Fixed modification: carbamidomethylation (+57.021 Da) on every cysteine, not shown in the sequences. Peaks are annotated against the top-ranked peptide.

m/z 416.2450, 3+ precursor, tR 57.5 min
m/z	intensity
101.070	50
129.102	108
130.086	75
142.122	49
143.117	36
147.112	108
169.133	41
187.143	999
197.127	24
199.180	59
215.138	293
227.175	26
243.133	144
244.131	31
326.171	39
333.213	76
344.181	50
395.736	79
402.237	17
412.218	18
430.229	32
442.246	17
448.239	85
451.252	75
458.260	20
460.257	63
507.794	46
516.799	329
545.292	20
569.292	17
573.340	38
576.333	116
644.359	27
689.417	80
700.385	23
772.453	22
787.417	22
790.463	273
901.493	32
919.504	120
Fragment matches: 129.102 = y1-18 | 130.086 = y1-17 | 147.112 = y1 | 187.143 = a2 | 197.127 = b2-18 | 199.180 = int. IL-28 | 215.138 = b2 | 227.175 = int. IL | 243.133 = int. LE | 244.131 = int. KD | 326.171 = int. LET-18 | 333.213 = y3 | 344.181 = int. LET | 395.736 = y7(2+) | 430.229 = y4-18 | 448.239 = y4 | 451.252 = y8-18(2+) | 458.260 = int. TLKD | 460.257 = y8(2+) | 507.794 = y9-18(2+) | 516.799 = y9(2+) | 573.340 = y10(2+) | 576.333 = y5 | 689.417 = y6 | 772.453 = y7-18 | 790.463 = y7 | 901.493 = y8-18 | 919.504 = y8
First choice: TILETLKDSVK
How sure: near certain
PTMs: none
Formula: C55H99N13O19
Calculated monoisotopic mass: 1245.7180 Da
Mass error: -3.9 ppm
Cleavages seen: 9 of 10
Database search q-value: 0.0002

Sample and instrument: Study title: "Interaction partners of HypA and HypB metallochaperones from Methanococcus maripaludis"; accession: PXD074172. Source species: Methanococcus maripaludis. Proteolysis was carried out with trypsin. MS instrument: Orbitrap Fusion Lumos.